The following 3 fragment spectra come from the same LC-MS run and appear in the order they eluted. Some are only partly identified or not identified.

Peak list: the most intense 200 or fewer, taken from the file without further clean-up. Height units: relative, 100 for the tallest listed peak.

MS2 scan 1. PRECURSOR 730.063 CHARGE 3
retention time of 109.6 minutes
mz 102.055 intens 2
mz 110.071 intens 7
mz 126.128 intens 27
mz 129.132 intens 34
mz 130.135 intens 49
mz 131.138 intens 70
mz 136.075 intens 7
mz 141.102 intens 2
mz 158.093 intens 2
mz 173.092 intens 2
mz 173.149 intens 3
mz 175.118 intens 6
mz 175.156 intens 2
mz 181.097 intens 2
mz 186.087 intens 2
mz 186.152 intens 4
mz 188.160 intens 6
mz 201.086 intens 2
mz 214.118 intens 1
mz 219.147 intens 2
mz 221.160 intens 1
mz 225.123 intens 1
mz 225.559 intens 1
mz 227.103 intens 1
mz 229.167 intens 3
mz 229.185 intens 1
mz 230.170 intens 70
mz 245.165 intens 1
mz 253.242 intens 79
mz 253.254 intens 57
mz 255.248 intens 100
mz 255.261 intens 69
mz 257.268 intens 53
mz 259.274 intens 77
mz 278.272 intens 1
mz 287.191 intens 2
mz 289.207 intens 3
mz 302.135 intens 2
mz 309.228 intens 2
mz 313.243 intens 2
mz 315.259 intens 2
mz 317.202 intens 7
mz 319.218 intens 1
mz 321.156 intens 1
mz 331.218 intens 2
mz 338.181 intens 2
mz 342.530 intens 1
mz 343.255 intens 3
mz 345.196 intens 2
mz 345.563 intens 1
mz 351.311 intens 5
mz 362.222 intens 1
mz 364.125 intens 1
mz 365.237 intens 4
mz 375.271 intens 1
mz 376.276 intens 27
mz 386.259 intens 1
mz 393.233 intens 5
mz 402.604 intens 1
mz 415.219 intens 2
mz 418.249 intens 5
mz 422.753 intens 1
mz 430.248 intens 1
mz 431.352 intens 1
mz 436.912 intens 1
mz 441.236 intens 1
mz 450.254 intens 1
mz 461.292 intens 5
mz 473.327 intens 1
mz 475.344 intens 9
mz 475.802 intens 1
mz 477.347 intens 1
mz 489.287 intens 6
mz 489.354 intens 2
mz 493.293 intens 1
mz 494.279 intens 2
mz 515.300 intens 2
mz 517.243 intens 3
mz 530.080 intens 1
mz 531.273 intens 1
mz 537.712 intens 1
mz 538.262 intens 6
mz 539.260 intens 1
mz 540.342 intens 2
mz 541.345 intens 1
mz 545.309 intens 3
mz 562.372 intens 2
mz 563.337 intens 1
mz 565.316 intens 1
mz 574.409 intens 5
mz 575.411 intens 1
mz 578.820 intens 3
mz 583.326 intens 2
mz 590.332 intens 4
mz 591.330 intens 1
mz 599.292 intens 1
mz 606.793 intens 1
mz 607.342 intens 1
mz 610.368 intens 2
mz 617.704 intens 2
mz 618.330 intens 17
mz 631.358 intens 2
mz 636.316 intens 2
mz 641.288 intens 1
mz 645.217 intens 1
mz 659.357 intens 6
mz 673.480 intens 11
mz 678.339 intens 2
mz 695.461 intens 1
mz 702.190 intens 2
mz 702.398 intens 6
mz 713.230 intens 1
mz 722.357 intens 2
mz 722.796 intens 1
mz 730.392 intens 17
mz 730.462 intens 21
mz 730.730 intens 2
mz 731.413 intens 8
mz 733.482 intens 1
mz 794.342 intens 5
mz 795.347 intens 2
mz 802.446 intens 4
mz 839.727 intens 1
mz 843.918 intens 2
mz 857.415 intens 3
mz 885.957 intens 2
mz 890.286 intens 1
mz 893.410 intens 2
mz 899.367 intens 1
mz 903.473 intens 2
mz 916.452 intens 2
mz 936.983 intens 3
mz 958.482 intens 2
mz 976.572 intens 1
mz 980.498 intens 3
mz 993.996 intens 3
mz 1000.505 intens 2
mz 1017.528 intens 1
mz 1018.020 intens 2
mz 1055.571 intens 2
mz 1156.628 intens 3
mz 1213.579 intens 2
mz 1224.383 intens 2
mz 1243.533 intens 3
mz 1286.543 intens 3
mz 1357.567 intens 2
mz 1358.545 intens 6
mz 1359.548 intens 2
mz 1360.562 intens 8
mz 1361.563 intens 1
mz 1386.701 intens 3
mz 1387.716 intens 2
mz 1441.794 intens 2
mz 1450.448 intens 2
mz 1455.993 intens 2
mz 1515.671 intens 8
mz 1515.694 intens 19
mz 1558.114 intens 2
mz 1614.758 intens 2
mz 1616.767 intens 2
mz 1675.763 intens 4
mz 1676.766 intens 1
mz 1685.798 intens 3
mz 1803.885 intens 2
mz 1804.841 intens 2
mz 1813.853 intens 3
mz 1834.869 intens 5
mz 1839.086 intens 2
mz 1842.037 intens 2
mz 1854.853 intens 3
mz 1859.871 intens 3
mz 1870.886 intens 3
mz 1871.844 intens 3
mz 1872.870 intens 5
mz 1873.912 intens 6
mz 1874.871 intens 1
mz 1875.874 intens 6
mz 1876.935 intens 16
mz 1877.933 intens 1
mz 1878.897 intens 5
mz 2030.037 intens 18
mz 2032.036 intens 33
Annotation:
y1 +K[+229.1629]: 376.276
y2 +V: 475.344
y3 +V: 574.409
y4 +V: 673.480
y8: 1055.571
y9 +T: 1156.628
y9²⁺: 578.820
y15²⁺: 885.957
b1 +[+229.1629]-S: 317.202
b2 +T: 418.249
b3 +A: 489.287
b4 +E: 618.330
b6 +LA: 802.446
b13: 1515.694
b14 +V: 1614.758
a1: 289.207
a3: 461.292
a4: 590.332
imm E: 102.055
tag ion: 230.170
tag reporter: 126.128
tag reporter: 129.132
tag reporter: 130.135
tag reporter: 131.138
y3 M+1: 575.411
Peptide candidates:
  [+229.1629]-STAELATETGSTDVVVK[+229.1629] with a sodium ion in place of a proton (+21.982 Da); the site is not settled (possible, 40%)

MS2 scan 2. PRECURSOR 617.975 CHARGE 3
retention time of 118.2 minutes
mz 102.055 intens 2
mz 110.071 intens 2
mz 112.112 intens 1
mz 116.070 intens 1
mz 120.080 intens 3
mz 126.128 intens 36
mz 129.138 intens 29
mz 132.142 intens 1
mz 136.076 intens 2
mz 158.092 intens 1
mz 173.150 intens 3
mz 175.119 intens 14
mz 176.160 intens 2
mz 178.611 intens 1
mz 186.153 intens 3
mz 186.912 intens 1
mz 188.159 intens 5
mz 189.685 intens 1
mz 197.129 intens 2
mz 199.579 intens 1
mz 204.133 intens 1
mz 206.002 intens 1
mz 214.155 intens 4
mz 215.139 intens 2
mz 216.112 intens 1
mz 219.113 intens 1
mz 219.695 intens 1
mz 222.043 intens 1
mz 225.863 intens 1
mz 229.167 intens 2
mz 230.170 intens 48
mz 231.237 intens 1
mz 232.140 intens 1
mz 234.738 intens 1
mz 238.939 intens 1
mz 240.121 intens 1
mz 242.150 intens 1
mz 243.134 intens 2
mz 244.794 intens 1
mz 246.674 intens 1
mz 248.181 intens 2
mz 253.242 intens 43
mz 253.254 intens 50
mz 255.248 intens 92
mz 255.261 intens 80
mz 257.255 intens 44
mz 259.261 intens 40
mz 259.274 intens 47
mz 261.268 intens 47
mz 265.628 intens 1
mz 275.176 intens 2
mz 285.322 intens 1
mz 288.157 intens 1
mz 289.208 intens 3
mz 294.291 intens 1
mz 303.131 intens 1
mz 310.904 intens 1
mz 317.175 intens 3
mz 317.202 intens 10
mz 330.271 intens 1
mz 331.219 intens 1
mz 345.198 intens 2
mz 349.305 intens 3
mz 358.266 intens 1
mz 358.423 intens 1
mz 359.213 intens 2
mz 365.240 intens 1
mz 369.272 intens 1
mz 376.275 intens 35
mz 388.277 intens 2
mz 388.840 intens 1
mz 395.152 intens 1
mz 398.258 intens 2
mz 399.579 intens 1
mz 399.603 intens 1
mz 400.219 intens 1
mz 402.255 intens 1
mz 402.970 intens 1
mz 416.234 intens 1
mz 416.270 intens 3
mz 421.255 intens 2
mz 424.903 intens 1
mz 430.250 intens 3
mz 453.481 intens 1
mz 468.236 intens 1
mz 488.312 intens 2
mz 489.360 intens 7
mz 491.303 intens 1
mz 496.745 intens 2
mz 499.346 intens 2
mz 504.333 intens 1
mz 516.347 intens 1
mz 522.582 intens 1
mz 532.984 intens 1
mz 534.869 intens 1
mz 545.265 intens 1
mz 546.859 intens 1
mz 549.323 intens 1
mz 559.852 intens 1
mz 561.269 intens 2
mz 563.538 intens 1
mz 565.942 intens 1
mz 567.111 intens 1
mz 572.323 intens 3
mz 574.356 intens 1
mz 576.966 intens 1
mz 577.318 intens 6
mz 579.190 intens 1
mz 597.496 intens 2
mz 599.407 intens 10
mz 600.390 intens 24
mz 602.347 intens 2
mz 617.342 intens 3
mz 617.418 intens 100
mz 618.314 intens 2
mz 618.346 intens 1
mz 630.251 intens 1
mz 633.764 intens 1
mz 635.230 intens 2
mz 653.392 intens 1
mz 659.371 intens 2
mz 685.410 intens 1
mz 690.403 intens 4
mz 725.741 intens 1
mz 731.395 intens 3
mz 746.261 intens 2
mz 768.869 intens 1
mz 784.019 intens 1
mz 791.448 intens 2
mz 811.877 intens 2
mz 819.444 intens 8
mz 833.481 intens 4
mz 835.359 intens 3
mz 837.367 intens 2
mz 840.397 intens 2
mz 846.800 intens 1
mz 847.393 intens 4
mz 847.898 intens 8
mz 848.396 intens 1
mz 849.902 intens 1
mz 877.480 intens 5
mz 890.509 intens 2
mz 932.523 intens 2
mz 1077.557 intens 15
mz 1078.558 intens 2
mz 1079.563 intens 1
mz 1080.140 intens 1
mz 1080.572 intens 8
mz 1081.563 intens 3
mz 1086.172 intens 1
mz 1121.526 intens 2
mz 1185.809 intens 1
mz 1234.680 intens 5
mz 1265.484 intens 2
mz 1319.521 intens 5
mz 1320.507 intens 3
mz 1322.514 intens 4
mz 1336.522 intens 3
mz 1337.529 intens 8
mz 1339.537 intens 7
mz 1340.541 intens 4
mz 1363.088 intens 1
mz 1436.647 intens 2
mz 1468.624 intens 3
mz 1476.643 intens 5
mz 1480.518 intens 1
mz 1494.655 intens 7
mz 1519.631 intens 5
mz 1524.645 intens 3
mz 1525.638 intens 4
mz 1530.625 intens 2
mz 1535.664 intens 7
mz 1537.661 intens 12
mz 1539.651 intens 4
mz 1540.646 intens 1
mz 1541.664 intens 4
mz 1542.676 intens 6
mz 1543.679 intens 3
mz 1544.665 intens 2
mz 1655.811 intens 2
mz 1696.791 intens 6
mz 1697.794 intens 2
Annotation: no assignments
Peptide candidates: none found

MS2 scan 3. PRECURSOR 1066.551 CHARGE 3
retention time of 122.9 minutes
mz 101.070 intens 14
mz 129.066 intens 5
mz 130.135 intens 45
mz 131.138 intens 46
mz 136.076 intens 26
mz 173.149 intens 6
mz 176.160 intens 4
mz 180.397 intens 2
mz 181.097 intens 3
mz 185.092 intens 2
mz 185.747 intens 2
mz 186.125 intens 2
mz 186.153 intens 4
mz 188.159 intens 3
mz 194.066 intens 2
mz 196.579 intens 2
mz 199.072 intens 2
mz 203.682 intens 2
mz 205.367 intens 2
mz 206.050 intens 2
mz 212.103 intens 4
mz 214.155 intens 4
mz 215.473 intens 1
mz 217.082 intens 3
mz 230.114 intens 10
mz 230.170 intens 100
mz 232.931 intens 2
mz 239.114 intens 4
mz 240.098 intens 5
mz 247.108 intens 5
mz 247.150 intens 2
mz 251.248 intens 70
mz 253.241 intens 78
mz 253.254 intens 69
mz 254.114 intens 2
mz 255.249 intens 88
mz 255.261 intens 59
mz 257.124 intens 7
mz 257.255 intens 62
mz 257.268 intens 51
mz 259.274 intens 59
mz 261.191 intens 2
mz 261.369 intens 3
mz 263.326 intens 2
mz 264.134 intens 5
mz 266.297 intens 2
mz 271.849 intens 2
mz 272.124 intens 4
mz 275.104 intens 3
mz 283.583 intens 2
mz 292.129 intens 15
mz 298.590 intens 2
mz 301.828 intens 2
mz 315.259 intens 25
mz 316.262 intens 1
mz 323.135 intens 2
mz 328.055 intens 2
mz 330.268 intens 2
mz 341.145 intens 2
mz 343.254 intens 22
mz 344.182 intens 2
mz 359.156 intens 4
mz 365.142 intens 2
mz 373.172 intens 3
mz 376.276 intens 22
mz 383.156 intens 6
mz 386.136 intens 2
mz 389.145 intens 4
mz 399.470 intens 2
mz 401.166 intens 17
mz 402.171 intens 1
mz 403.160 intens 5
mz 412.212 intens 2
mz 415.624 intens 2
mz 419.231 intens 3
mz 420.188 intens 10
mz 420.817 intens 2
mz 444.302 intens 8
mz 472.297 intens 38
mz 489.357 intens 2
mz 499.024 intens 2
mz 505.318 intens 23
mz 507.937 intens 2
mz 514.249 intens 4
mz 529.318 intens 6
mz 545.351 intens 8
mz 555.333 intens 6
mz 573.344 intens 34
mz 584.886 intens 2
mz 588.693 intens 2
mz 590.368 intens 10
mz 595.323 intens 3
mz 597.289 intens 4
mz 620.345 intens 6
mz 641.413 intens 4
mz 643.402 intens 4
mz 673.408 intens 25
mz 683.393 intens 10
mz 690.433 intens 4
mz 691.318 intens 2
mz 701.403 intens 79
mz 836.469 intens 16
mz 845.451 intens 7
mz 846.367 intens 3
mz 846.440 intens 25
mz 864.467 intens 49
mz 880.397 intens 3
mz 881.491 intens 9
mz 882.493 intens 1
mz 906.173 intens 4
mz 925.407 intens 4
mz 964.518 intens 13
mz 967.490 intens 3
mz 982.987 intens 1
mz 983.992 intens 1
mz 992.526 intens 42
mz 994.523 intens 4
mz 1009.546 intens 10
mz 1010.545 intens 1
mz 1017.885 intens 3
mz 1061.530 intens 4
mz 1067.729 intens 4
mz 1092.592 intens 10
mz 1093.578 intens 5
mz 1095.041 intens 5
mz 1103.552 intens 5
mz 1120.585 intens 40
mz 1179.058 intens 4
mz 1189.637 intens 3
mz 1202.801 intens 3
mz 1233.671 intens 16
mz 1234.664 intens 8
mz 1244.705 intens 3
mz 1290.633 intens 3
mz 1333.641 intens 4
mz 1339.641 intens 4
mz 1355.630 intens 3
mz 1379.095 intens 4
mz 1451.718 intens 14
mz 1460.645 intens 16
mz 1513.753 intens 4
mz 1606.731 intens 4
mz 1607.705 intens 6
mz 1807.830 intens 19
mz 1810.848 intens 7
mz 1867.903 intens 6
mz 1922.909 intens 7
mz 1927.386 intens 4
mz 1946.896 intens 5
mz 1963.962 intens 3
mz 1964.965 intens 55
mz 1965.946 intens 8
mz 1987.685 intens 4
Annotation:
y1 +K[+229.1629]: 376.276
y2 +E: 505.318
y3 +N[+0.9840]: 620.345
y5 +PE: 846.440
y15: 1964.965
y15²⁺: 982.987
b1 +[+229.1629]-L: 343.254
b2 +E: 472.297
b3 +T: 573.344
b4 +Q: 701.403
b5 +Y: 864.467
b6 +Q: 992.526
b7 +Q: 1120.585
b8 +L: 1233.671
y17-NH3²⁺: 1095.041
b3-H2O: 555.333
b4-H2O: 683.393
a1: 315.259
a2: 444.302
a3: 545.351
a4: 673.408
a5: 836.469
a7: 1092.592
PSS-H2O internal: 254.114
PSS internal: 272.124
ETQ-H2O internal: 341.145
EIT internal: 344.182
ETQ internal: 359.156
PSSE internal: 401.166
QYQ internal: 420.188
PSSEI internal: 514.249
imm Q: 101.070
imm Y: 136.076
tag ion: 230.170
tag reporter: 130.135
tag reporter: 131.138
a1 M+1: 316.262
PSSE internal M+1: 402.171
b8 M+1: 1234.664
Peptide candidates:
  [+229.1629]-LETQYQQLPSSEITFSNRPEN[+0.9840]EK[+229.1629] (confident, 98%)

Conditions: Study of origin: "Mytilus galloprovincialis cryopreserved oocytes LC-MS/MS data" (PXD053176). The biological material was derived from Mytilus galloprovincialis. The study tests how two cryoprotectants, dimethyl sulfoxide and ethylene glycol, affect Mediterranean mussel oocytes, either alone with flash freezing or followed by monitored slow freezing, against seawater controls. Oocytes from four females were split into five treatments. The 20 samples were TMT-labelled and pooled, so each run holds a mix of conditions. Conditions of this sample: material: oocytes; multiplexed conditions: seawater control, DMSO 1.5 M, ethylene glycol 1.5 M, each cryoprotectant with flash freezing or monitored slow freezing; fraction: 3. Cleavage enzyme: trypsin. Acquired on LTQ Orbitrap Elite.